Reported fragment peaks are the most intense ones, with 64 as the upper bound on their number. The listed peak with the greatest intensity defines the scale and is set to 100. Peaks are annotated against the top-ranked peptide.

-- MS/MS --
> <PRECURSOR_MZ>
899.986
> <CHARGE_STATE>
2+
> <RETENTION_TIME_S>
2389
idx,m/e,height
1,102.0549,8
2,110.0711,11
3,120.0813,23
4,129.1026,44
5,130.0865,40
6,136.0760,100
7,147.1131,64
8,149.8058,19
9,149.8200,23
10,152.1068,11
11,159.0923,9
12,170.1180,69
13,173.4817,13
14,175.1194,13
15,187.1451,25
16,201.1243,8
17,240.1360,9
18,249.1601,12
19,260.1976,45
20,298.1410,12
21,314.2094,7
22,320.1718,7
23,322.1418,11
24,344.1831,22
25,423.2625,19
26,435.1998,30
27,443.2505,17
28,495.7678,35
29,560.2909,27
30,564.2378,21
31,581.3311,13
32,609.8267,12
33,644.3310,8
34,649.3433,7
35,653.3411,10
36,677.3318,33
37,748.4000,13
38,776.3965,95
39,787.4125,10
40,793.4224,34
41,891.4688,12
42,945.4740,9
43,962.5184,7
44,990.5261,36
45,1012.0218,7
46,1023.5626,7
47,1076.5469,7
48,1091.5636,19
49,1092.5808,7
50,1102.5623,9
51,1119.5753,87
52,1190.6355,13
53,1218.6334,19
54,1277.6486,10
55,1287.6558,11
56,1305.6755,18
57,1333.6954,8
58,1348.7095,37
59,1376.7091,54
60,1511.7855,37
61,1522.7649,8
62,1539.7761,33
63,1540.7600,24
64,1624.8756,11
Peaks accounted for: 147.11 [y1] | 260.20 [y2] | 423.26 [y3] | 581.33 [y5] | 1023.56 [y8] | 320.17 [b2] | 435.20 [b3] | 564.24 [b4] | 677.33 [b5] | 776.40 [b6] | 990.53 [b7] | 495.77 [b7^2] | 1119.58 [b8] | 560.29 [b8^2] | 1218.63 [b9] | 609.83 [b9^2] | 1305.68 [b10] | 653.34 [b10^2] | 1376.71 [b11] | 1539.78 [b12] | 129.10 [y1-H2O] | 130.09 [y1-NH3] | 1624.88 [y13-H2O] | 1287.66 [b10-H2O] | 644.33 [b10-H2O^2] | 1522.76 [b12-NH3] | 748.40 [a6] | 1348.71 [a11] | 1511.79 [a12] | 891.47 [parent-NH3^2] | 314.21 [int VK[+86.0368]] | 322.14 [int SAY] | 344.18 [int K[+86.0368]E] | 443.25 [int VK[+86.0368]E] | 102.05 [imm. E] | 136.08 [imm. Y]
Suggested sequence: RYDEIVK[+86.0368]EVSAYIK
Confidence: probable, 90%
Modifications: hydroxyisobutyrylation on K7
Intensity explained: 71%
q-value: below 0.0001
Observed mass: 1797.957 Da

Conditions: Organism of origin: Mus musculus. The digesting enzyme was trypsin. These are HCD spectra acquired on Q Exactive Plus.